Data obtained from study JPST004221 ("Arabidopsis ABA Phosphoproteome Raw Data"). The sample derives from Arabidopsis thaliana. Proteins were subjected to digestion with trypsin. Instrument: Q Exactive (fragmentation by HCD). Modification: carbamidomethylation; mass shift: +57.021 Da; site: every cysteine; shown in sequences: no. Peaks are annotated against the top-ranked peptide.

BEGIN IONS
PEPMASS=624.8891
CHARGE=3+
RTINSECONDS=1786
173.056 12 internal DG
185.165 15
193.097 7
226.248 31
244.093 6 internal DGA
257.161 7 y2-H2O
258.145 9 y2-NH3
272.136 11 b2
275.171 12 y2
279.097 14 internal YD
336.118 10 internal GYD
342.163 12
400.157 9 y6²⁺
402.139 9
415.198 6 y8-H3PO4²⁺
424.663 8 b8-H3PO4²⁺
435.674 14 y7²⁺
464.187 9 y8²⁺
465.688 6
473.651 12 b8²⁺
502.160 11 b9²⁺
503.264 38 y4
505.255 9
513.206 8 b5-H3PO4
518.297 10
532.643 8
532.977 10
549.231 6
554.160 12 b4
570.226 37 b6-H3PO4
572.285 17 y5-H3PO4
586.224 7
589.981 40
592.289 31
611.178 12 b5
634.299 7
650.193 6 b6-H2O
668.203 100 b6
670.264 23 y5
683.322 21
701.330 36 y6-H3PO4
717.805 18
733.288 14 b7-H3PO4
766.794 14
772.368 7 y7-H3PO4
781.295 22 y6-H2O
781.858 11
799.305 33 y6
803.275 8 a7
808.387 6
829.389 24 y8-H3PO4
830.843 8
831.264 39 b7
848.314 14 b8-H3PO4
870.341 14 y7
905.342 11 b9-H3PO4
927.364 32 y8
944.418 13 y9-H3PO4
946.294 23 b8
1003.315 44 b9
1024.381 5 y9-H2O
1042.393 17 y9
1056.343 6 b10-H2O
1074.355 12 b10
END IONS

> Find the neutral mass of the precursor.
1871.645 Da, calculated as (m/z − 1.00728) × 3.

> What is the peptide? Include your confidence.
RDS[Phospho]DGGYDGAES[Phospho]PMQK [confident, 99%]

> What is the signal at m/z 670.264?
The ion at m/z 670.264 is y5, corresponding to the last 5 residues (SPMQK), charge 1+.

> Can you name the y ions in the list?
y2, y4, y5, y6, y7, y8 and y9.

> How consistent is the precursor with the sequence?
The computed m/z is 624.8884; the error is therefore +1.1 ppm.

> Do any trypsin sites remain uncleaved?
1; cleavage was missed after R1.